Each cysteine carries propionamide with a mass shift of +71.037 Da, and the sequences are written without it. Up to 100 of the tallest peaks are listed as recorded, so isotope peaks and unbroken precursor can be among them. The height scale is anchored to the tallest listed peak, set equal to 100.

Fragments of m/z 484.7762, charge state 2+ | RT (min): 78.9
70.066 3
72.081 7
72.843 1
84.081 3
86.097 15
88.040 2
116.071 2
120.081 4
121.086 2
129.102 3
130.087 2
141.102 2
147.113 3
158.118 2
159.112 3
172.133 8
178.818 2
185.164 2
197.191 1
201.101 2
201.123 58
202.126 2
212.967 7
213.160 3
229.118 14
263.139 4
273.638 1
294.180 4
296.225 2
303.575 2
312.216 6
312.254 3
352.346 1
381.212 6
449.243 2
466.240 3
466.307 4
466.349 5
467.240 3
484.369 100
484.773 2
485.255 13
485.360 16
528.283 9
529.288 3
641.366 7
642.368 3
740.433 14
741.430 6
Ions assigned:
mz,ion
72.081,Imm-V
84.081,Imm-K-NH3
86.097,Imm-L/I
88.040,a1+
120.081,Imm-F
129.102,y1-H2O+
130.087,y1-NH3+
147.113,y1+
185.164,internal IV-CO
201.123,a2+
202.126,a2+ 13C
213.160,internal IV
229.118,b2+
294.180,y2+
381.212,y3+
484.773,precursor++
528.283,y4+
529.288,y4+ 13C
641.366,y5+
642.368,y5+ 13C
740.433,y6+
741.430,y6+ 13C
Suggested sequence: DIVLFSFK
Confidence in the match: near certain
Formula: C48H73N9O12; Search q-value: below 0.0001; From protein: Vacuolar protein sorting 13 homolog C (VPS13C, E1BPX1); Residues: 2799-2806; Protein's organism: Bos taurus; Precursor neutral mass: 967.538 Da; Residues the ladder does not order: D1-I2

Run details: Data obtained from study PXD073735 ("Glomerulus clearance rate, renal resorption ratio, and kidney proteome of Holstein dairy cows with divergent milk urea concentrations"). Sampled organism(s): Bos taurus. Experimental condition: strain: German Holstein; material: kidney cortex and medulla; medium: total mixed ration, 15% crude protein. The peptides come from proteins digested with trypsin. Instrument: Q Exactive HF.